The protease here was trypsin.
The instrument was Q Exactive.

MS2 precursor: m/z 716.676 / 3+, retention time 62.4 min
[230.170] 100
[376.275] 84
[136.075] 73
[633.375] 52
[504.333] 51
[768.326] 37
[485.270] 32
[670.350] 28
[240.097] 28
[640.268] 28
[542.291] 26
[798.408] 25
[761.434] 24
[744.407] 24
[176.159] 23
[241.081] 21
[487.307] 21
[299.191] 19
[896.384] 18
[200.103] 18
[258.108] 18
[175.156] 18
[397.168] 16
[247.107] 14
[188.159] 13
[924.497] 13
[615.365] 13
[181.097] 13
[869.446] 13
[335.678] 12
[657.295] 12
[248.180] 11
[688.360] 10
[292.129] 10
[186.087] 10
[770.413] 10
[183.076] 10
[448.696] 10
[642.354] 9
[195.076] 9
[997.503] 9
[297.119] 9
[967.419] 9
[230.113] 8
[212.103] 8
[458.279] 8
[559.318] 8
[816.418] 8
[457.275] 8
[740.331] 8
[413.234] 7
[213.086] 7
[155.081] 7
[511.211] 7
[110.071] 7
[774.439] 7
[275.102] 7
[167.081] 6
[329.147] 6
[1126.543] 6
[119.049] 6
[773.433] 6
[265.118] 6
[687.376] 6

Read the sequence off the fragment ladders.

Neutral precursor mass: 2147.006 Da, from m/z 716.676 at charge 3+.

The y-ion series, read from the C-terminus, with a start of 19.018 (water plus a proton):
y1 376.275: +357.257 = K(+229.16)
y2 504.333: +128.058 = Q
y3 633.375: +129.042 = E
y4 761.434: +128.059 = Q
y5 924.497: +163.063 = Y
MH+ exceeds the last y ion by 1223.52, corresponding to a stretch of undetermined residues

b series, reading in from the N-terminus, initial value a proton (1.007):
b1 397.168: +396.161 = S(+79.97) with the terminal +229.16
b3 640.268: +243.100 = perhaps D + Q, or E + N, or G + W (order unknown)
b4 768.326: +128.058 = Q
b5 896.384: +128.058 = Q
b6 967.419: +71.035 = A

b 967.419 plus y 924.497 differs from the neutral mass plus two protons by 257.10 = perhaps A + W, or E + Q (order unknown)

The steps fix [TMT6plex]-S[Phospho][gap 243.100]QQA[gap 257.10]YQEQK[TMT6plex], where a mass stands for residues that they leave open.

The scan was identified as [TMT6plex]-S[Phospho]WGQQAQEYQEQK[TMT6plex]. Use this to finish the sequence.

- WG: calculated 243.101, observed 243.100
- QE: calculated 257.101, observed 257.10
Whole peptide: calculated 2147.009 Da, measured 2147.006.

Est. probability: 99%
Assigned peaks:
immonium Y 136.075
int(GQ) 186.087
int(QA) 200.103
int(QE-28) 230.113
tag ion 230.170
int(QE-18) 240.097
int(QE) 258.108
int(YQ) 292.129
int(AQE) 329.147
y1 376.275
b1 397.168
b2-98 485.270
y2-17 487.307
y2 504.333
b3-98 542.291
y3-18 615.365
y3 633.375
b3 640.268
b4-98 670.350
a4 740.331
y4-17 744.407
y4 761.434
b4 768.326
b5-98 798.408
b6-98 869.446
b5 896.384
y5 924.497
b6 967.419
b7-98 997.503
b8-98 1126.543